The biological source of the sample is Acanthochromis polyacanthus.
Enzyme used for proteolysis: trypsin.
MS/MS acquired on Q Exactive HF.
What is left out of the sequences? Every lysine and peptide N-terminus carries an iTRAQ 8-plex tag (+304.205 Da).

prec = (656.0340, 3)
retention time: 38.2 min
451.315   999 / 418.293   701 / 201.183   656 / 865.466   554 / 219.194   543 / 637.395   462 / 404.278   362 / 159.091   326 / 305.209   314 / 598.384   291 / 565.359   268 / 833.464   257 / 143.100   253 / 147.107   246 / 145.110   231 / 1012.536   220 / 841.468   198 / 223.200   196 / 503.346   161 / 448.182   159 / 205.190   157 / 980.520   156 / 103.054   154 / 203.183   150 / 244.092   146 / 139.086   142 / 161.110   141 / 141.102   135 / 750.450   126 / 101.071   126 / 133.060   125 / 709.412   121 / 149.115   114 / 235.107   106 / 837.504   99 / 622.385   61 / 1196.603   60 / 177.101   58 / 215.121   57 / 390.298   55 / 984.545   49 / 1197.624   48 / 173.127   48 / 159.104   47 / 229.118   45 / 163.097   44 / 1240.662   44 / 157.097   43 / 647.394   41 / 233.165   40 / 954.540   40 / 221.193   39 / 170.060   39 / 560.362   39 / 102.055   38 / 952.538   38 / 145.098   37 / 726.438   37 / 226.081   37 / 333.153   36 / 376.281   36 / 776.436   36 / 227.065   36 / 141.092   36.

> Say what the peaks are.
[(451.315, "y1 +K"), (598.384, "y2 +F"), (726.438, "y3 +Q"), (841.468, "y4 +D"), (954.540, "y5 +I"), (418.293, "b1 +I"), (565.359, "b2 +F"), (622.385, "b3 +G"), (750.450, "b4 +Q"), (865.466, "b5 +D"), (1012.536, "b6 +F"), (1240.662, "b8 +ID"), (709.412, "y3-NH3"), (390.298, "a1"), (984.545, "a6"), (333.153, "int FGQ"), (448.182, "int FGQD"), (101.071, "Imm-Q"), (305.209, "cleaved tag")]

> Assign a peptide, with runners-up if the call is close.
IFGQDFIDQFK (prob. 99%)

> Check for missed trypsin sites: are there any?
None were missed.

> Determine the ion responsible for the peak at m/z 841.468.
m/z 841.468 = y4; the last 4 residues (DQFK), charge 1+.

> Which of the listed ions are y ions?
y1, y2, y3, y4 and y5.

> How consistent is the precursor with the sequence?
theoretical_mz=656.0347; error=-1.0 ppm.